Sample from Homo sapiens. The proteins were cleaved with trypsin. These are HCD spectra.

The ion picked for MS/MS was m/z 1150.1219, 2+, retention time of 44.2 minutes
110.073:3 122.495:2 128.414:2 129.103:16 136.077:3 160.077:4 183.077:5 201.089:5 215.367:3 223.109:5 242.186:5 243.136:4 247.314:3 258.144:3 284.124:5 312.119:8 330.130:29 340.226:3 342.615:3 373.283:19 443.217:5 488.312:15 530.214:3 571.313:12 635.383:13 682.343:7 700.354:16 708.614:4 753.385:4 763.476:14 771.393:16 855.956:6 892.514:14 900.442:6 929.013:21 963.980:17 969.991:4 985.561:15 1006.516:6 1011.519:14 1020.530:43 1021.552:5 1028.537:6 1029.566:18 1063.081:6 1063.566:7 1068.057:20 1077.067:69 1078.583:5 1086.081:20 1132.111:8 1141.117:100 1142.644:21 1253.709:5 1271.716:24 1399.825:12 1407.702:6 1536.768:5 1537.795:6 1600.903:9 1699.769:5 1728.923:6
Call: EAELKEAEKELHEKFDLLK, confident
Mods: none
Elemental formula: C103H167N25O34
Calculated mass: 2298.2107 Da
Mass error: +8.1 ppm
Matched intensity: 84%
Backbone bonds with an ion: 17 of 18
From protein: Septin-11 (SEPTIN11, Q9NVA2)
Protein's organism: Homo sapiens
Assignments:
- 373.283: y3
- 488.312: y4
- 635.383: y5
- 763.476: y6
- 892.514: y7
- 1029.566: y8
- 1142.644: y9
- 1271.716: y10
- 1399.825: y11
- 1728.923: y14
- 929.013: y15^2
- 985.561: y16^2
- 201.089: b2
- 330.130: b3
- 443.217: b4
- 571.313: b5
- 700.354: b6
- 771.393: b7
- 900.442: b8
- 1028.537: b9
- 1407.702: b12
- 1536.768: b13
- 963.980: b16^2
- 1020.530: b17^2
- 1077.067: b18^2
- 129.103: y1-18
- 242.186: y2-18
- 1253.709: y10-18
- 855.956: y14-18^2
- 183.077: b2-18
- 312.119: b3-18
- 682.343: b6-18
- 753.385: b7-18
- 1011.519: b9-17
- 1068.057: b18-18^2
- 1141.117: parent-18^2
- 243.136: int EL
- 258.144: int KE
- 110.073: imm. H